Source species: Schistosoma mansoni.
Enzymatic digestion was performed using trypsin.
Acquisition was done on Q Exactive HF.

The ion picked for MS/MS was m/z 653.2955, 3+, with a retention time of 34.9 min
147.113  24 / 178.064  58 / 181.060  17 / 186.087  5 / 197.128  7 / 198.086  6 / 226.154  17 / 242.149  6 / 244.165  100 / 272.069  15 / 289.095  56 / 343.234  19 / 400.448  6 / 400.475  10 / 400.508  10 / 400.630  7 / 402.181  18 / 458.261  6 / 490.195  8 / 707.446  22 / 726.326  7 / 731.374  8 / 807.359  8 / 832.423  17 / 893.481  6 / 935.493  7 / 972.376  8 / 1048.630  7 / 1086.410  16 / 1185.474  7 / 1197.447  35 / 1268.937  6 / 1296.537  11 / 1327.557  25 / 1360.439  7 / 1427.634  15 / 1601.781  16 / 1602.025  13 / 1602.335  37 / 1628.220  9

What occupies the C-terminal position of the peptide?
Lysine, written K.

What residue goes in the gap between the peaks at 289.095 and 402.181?
gap=113.086; residue=leucine or isoleucine (L/I); residue mass=113.084

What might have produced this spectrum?
C(+57.02)QLQNSEEHTC(+57.02)LDVPK
Match confidence: 99%

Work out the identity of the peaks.
y1+ (147.113), y2-H2O+ (226.154), y2+ (244.165), b2-NH3+ (272.069), b2+ (289.095), y3+ (343.234), b3+ (402.181), y4+ (458.261), int(TC(+57.02)LD) (490.195), y6+ (731.374), y7+ (832.423), b8-NH3+ (972.376)

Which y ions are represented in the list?
y1, y2, y3, y4, y6 and y7.

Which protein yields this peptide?
non-specific serine/threonine protein kinase (A0A5K4ELN3), residues 1602 to 1617 (other genes whose proteins hold it: 1).

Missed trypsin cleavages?
None.